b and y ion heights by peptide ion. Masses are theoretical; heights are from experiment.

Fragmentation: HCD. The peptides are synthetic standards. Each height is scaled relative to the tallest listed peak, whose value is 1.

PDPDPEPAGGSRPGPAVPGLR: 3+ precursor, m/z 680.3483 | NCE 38
175.119 = 0.18 <y1>
213.087 = 0.34 <b2>
310.140 = 0.02 <b3>
425.167 = 0.04 <b4>
442.277 = 0.08 <y4>
610.847 = 0.11 <y13^2>
646.365 = 0.11 <y14^2>
694.891 = 0.93 <y15^2>
759.413 = 0.10 <y16^2>
807.939 = 1.00 <y17^2>
863.510 = 0.10 <y9>
865.453 = 0.05 <y18^2>
913.979 = 0.09 <y19^2>

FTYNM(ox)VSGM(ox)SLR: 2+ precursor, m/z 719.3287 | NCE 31
175.119 = 0.13 <y1>
249.123 = 0.23 <b2>
288.203 = 0.04 <y2>
375.235 = 0.11 <y3>
383.200 = 0.02 <y7^2>
412.187 = 0.02 <b3>
456.717 = 0.05 <y8^2>
513.739 = 0.09 <y9^2>
522.270 = 0.04 <y4>
526.230 = 0.07 <b4>
579.292 = 0.30 <y5>
595.271 = 0.08 <y10^2>
645.794 = 0.01 <y11^2>
666.324 = 1.00 <y6>
673.265 = 0.08 <b5>
765.392 = 0.57 <y7>
912.428 = 0.22 <y8>
1026.471 = 0.28 <y9>
1189.534 = 0.12 <y10>

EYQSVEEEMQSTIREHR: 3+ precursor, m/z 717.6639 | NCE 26
175.119 = 0.03 <y1>
293.113 = 0.04 <b2>
312.178 = 0.04 <y2>
421.172 = 0.04 <b3>
449.746 = 0.01 <y7^2>
508.204 = 0.01 <b4>
513.776 = 0.02 <y8^2>
579.296 = 0.08 <y9^2>
643.817 = 0.11 <y10^2>
708.338 = 0.30 <y11^2>
772.860 = 1.00 <y12^2>
822.394 = 0.28 <y13^2>
865.910 = 0.75 <y14^2>
929.939 = 0.29 <y15^2>

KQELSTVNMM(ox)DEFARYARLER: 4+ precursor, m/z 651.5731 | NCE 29
175.119 = 0.60 <y1>
257.161 = 0.21 <b2>
386.203 = 0.12 <b3>
437.570 = 0.27 <y10^3>
499.287 = 0.10 <b4>
606.619 = 0.15 <y14^3>
655.852 = 0.29 <y10^2>
673.324 = 0.14 <y16^3>
702.335 = 0.66 <y17^3>
713.365 = 0.10 <y11^2>
740.030 = 0.46 <y18^3>
783.044 = 1.00 <y19^3>
786.883 = 0.13 <y12^2>
825.730 = 0.63 <y20^3>
909.425 = 0.31 <y14^2>
958.959 = 0.11 <y15^2>
1052.999 = 0.15 <y17^2>

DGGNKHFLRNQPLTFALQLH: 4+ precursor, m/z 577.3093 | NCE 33
156.077 = 1.00 <y1>
173.056 = 0.02 <b2>
255.655 = 0.01 <y4^2>
269.161 = 0.17 <y2>
291.174 = 0.01 <y5^2>
364.708 = 0.02 <y6^2>
397.219 = 0.05 <y3>
423.215 = 0.24 <b11^3>
455.565 = 0.06 <b12^3>
510.303 = 0.11 <y4>
513.267 = 0.02 <b9^2>
526.943 = 0.02 <b14^3>
570.289 = 0.03 <b10^2>
581.341 = 0.11 <y5>
584.330 = 0.02 <y10^2>
609.274 = 0.02 <b6>
634.318 = 0.53 <b11^2>
728.409 = 0.08 <y6>
739.387 = 0.07 <b13^2>
789.910 = 0.05 <b14^2>
829.457 = 0.08 <y7>
863.445 = 0.03 <b15^2>
898.963 = 0.02 <b16^2>

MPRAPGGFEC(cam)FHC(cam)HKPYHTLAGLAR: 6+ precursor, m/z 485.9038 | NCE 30
175.119 = 0.14 <y1>
246.156 = 0.21 <y2>
359.240 = 0.08 <y3>
366.873 = 0.02 <y10^3>
385.202 = 0.03 <b3>
416.262 = 0.59 <y4>
419.748 = 0.12 <y8^2>
456.239 = 0.06 <b4>
472.226 = 0.04 <b9^2>
487.299 = 1.00 <y5>
501.280 = 0.03 <y9^2>
549.806 = 0.19 <y10^2>
554.288 = 0.08 <y14^3>
562.236 = 0.06 <b14^3>
600.383 = 0.23 <y6>
603.311 = 0.08 <y15^3>
610.313 = 0.07 <b6>
613.854 = 0.05 <y11^2>
656.654 = 0.20 <y16^3>
667.334 = 0.09 <b7>
699.668 = 0.20 <y17^3>
701.430 = 0.19 <y7>
748.691 = 0.03 <y18^3>
762.399 = 0.07 <y13^2>
767.698 = 0.03 <y19^3>
786.706 = 0.04 <y20^3>
814.403 = 0.04 <b8>
838.489 = 0.06 <y8>
1098.605 = 0.06 <y10>

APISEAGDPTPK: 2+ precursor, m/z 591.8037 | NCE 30
147.113 = 0.32 <y1>
169.097 = 0.82 <b2>
244.166 = 0.60 <y2>
282.181 = 0.22 <b3>
345.213 = 0.09 <y3>
369.213 = 0.13 <b4>
442.266 = 0.85 <y4>
498.256 = 0.20 <b5>
556.285 = 0.56 <y11^2>
569.293 = 0.14 <b6>
614.314 = 0.20 <y6>
685.352 = 0.31 <y7>
741.341 = 0.31 <b8>
814.394 = 0.28 <y8>
901.426 = 1.00 <y9>
939.442 = 0.13 <b10>
1014.510 = 0.35 <y10>

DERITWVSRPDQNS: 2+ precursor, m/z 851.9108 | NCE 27
245.077 = 0.02 <b2>
401.178 = 0.02 <b3>
514.262 = 0.01 <b4>
560.231 = 0.04 <y5>
572.299 = 0.02 <b9^2>
615.310 = 0.01 <b5>
620.825 = 0.05 <b10^2>
678.339 = 0.54 <b11^2>
729.876 = 0.10 <y12^2>
742.368 = 0.02 <b12^2>
794.397 = 1.00 <y13^2>
799.390 = 0.06 <b13^2>
801.389 = 0.01 <b6>
803.364 = 0.03 <y7>
900.457 = 0.02 <b7>
902.433 = 0.02 <y8>
1088.512 = 0.02 <y9>
1189.560 = 0.02 <y10>
1302.644 = 0.02 <y11>